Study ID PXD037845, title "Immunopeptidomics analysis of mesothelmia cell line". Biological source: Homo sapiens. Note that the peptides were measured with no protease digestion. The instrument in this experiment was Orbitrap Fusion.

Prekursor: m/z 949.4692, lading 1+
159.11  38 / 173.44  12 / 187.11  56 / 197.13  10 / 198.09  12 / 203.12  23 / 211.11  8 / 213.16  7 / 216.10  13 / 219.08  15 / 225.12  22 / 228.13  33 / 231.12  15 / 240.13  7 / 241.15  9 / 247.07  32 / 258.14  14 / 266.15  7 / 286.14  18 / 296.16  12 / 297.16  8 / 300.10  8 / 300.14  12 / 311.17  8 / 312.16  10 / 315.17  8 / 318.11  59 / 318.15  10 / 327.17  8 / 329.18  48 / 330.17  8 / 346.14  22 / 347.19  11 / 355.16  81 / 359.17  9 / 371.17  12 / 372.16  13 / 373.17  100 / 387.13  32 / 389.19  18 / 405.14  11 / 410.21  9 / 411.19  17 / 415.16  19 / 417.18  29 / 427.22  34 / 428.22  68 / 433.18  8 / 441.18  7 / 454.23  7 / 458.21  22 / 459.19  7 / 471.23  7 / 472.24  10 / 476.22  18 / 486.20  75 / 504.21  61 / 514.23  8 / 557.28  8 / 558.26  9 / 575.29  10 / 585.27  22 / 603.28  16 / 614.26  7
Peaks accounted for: a(2) = 159.11, b(2) = 187.11, b(3) = 258.14, internal VAD = 286.14, internal VQS-H2O = 297.16, internal VQS = 315.17, internal ADM = 318.11, y(3)-H2O = 329.18, internal DMV = 346.14, y(3) = 347.19, b(4)-H2O = 355.16, internal MVQ = 359.17, b(4) = 373.17, internal VADM = 417.18, a(5) = 476.22, b(5)-H2O = 486.20, b(5) = 504.21, a(6) = 575.29, b(6)-H2O = 585.27, b(6) = 603.28
Possible peptides:
  SVADMVQSI	99%
Mods: none
Chemical formula: C39H68N10O15S
Calculated monoisotopic mass: 948.4586 Da
Mass error: +3.5 ppm
Share of listed intensity explained: 53%
Bond coverage: 5 of 8
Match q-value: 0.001
From protein: DCC-interacting protein 13-beta (APPL2, Q8NEU8)
Location: 228-236
Taxon: Homo sapiens
Precursor neutral mass: 948.462 Da
Order taken from the database: S1-V2, Q7-I9